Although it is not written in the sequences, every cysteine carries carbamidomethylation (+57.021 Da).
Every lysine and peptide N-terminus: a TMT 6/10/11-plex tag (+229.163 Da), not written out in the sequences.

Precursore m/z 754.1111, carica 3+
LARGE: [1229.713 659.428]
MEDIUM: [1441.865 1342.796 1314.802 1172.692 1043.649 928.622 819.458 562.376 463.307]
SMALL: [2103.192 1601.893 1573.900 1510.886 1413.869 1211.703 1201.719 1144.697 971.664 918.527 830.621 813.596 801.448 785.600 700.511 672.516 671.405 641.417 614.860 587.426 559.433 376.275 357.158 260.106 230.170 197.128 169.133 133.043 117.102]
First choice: KIIDDEGIVCPVSK
ID confidence: near certain
Modifications: only the fixed ones
Chemical formula: C92[13C]12H177N20[15N]3O29S
Theoretical neutral mass: 2259.3117 Da
Intensity explained: 97%
Bond coverage: 13 of 13
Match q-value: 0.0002
Protein match: Glycine--tRNA ligase (glyQS, P67034)
Location: 128-141
Protein's organism: Staphylococcus aureus
Observed mass: 2259.311 Da
Stretches of unproven order: none
Assigned peaks: Imm-C(cam) (133.043), int PV-CO (169.133), int PV (197.128), intact tag (230.170), int VC (260.106), int VCP (357.158), y1 (376.275), y2 (463.307), a1 (559.433), y3 (562.376), b1 (587.426), y4-H2O (641.417), y4 (659.428), a2 (672.516), b2 (700.511), a3 (785.600), b10 2+ (801.448), b3 (813.596), y5 (819.458), y6 (918.527), b4 (928.622), b5 (1043.649), a6 (1144.697), b6 (1172.692), a7 (1201.719), b7-H2O (1211.703), b7 (1229.713), a8 (1314.802), b8 (1342.796), a9 (1413.869), b9 (1441.865), a10 (1573.900), b10 (1601.893)

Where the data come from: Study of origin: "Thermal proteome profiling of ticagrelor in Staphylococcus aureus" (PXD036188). The sample material stems from Staphylococcus aureus. The sample: tmt mix: ticagrelor doses and temperatures (2D thermal proteome profiling). Enzymatic digestion was performed using trypsin. Spectrometer: Q Exactive.